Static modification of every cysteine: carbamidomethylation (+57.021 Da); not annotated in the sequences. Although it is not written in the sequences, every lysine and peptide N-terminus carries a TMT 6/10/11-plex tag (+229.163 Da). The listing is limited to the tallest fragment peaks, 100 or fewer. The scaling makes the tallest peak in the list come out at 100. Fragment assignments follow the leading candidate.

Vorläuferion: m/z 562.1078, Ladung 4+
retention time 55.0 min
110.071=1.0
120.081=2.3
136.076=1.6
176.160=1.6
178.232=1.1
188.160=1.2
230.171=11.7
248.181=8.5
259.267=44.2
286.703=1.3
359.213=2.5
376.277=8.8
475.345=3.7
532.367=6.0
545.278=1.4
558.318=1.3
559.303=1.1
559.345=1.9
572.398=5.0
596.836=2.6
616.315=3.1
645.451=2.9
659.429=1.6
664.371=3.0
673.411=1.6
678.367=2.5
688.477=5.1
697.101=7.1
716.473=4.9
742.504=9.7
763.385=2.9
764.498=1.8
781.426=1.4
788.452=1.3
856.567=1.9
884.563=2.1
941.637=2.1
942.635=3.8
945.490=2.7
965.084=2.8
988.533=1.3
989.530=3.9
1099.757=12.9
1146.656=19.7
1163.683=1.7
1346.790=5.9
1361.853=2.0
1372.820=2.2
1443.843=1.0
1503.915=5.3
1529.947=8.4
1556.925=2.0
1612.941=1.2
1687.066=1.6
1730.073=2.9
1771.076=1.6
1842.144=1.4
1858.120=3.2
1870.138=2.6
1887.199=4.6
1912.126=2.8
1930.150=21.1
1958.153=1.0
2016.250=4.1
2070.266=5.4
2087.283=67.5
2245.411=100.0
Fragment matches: 376.277 = y1 +K; 475.345 = y2 +V; 532.367 = y3 +G; 645.451 = y4 +L; 742.504 = y5 +P; 1099.757 = y6 +K; 1361.853 = y8 +FD; 1529.947 = y10 +PA; 1887.199 = y11 +K; 359.213 = b1 +E; 716.473 = b2 +K; 884.563 = b4 +PA; 1146.656 = b6 +FD; 1503.915 = b7 +K; 1771.076 = b10 +PLG; 1870.138 = b11 +V; 688.477 = a2; 856.567 = a4; 1842.144 = a11; 2245.411 = precursor; 788.452 = int(PAFDK); 120.081 = immonium F; 230.171 = whole tag
Call: EKPAFDKPLGVK
Certainty: secure
PTMs: only the fixed ones | Molecular formula: C94[13C]16H181N19[15N]4O25 | Calculated mass: 2244.4017 Da | Backbone bonds with an ion: 9 of 11 | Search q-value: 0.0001 | From protein: Pyruvate carboxylase (pyc, Q9KWU4) | Position in protein: 490-501 | Precursor neutral mass: 2244.402 Da

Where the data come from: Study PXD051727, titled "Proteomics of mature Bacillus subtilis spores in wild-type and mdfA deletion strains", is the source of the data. This sample is of Bacillus subtilis PY79 origin. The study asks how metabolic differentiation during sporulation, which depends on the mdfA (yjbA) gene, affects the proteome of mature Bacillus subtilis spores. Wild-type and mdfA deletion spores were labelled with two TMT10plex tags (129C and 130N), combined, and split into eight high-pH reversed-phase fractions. Recorded for this sample: strain: PY79; material: mature spores; extract: high pH reversed-phase peptide fraction; fraction: 6. Protease: trypsin. MS used: Orbitrap Fusion.